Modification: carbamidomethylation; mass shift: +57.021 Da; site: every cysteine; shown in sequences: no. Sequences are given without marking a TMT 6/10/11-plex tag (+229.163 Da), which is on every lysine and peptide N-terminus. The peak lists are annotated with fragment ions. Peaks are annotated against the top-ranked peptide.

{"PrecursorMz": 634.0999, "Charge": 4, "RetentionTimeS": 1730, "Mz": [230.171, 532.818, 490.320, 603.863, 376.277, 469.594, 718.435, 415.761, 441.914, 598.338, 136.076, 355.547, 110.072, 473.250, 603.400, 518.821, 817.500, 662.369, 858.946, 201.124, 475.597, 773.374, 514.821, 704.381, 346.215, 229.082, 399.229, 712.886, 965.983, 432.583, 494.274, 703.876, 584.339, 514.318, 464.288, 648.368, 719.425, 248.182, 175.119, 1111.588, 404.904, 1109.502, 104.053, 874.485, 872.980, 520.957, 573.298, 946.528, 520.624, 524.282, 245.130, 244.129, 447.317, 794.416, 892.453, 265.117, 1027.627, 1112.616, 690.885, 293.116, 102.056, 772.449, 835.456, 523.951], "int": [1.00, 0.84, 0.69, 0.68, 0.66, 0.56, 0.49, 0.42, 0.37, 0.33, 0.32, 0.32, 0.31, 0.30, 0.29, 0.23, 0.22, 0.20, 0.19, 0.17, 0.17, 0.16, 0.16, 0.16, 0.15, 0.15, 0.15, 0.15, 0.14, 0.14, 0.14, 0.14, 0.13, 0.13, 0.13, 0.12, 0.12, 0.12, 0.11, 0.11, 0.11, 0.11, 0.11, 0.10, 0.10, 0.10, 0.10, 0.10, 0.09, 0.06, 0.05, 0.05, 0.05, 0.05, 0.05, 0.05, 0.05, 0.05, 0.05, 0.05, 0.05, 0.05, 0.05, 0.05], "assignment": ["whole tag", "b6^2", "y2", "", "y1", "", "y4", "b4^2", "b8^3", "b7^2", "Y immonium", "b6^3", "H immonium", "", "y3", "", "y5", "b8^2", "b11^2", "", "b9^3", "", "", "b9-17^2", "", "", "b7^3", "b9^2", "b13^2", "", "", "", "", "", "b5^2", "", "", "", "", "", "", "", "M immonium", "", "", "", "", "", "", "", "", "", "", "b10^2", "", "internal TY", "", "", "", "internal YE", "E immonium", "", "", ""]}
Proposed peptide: AGDKPHMQTYEVDLNK, secure
PTMs: only the fixed ones
Molecular formula: C103[13C]12H184N25[15N]3O33S
Theoretical neutral mass: 2532.3615 Da
Error: +3.5 ppm
Intensity explained: 60%
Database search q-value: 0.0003
Protein's organism: Homo sapiens
Observed mass: 2532.370 Da

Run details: The sample was prepared from Homo sapiens. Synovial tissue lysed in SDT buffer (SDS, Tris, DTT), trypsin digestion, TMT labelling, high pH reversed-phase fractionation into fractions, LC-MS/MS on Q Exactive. Sample conditions: run type: fraction series; material: synovial tissue; mixed groups: rheumatoid arthritis pools and osteoarthritis pools; extract: high pH reversed-phase peptide fraction. Protease for the digest: trypsin. Fragment spectra were generated by HCD and measured on Q Exactive.